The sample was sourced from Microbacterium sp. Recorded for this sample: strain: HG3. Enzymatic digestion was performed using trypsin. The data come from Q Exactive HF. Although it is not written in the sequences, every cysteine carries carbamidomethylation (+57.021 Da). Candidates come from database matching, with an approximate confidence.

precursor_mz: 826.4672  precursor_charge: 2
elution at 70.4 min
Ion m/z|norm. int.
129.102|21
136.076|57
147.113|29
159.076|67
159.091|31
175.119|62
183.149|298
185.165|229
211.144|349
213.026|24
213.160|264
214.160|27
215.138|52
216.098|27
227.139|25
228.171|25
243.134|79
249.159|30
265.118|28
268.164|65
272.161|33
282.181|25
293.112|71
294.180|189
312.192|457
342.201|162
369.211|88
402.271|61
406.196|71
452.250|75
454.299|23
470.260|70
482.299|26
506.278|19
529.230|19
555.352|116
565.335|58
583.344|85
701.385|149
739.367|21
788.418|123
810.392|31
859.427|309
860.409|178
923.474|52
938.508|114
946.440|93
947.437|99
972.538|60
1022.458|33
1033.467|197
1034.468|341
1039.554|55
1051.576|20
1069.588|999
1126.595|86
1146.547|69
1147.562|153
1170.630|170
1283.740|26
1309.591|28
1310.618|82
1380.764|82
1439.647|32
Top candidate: TGLPLTPIASPSDAAIK
Conf.: likely
Could also be: TGLPITPIASPSDAAIK [unlikely]
These differ only by I and L, which have the same mass.
Annotated peaks (top candidate): 129.102 y1-H2O, 147.113 y1, 159.076 b2, 268.164 int(GLP), 272.161 b3, 282.181 int(PIA), 294.180 int(PLT-H2O), 312.192 int(PLT), 369.211 b4, 402.271 y4, 454.299 a5, 482.299 b5, 555.352 a6, 565.335 b6-H2O, 583.344 b6, 701.385 y7, 788.418 y8, 972.538 y10, 1051.576 y11-H2O, 1069.588 y11, 1170.630 y12, 1283.740 y13, 1380.764 y14
Likely also present: VLEYLSSPEWANSR/2 at m/z 825.91, with 175.119 y1, 213.160 b2, 342.201 b3, 946.440 y8, 1033.467 y9, 1146.547 y10